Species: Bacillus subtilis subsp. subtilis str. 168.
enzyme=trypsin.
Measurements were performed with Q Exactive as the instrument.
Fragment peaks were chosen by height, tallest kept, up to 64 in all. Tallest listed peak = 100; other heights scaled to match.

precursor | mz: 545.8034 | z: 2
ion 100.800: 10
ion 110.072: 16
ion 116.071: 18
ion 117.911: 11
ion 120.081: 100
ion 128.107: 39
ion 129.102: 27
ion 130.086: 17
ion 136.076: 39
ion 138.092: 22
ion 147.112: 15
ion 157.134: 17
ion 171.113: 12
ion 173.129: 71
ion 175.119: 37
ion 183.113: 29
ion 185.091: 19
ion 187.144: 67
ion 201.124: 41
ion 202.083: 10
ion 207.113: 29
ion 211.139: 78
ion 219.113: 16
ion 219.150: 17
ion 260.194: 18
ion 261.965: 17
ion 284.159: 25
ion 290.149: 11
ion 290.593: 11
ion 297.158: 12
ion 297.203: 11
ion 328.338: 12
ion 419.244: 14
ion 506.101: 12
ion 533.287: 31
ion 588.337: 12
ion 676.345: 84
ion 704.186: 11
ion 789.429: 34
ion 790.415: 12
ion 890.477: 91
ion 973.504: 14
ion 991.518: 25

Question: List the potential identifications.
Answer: VTTLE[Methyl]NMIR
How sure: good

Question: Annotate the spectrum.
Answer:
- y1+, 175.119
- y3+, 419.244
- y4+, 533.287
- y5+, 676.345
- y6+, 789.429
- y7+, 890.477
- y8+, 991.518
- b2+, 201.124
- b2-H2O+, 183.113
- b3-H2O+, 284.159
- a2+, 173.129

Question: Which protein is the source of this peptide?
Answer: Transcription elongation factor GreA (greA, P80240), residues 65 to 73.

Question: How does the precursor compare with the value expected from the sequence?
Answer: Computed m/z 545.7999, giving +6.4 ppm error.